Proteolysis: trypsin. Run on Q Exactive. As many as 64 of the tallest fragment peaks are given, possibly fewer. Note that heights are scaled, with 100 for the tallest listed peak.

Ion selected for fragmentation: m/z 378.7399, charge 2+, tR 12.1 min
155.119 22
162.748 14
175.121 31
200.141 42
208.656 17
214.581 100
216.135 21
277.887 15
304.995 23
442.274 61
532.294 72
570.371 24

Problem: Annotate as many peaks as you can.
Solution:
| m/z | ion |
|---|---|
| 175.121 | y(1) |
| 216.135 | b(2) |
| 442.274 | y(4) |

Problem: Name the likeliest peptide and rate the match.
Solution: SKVGPLR, high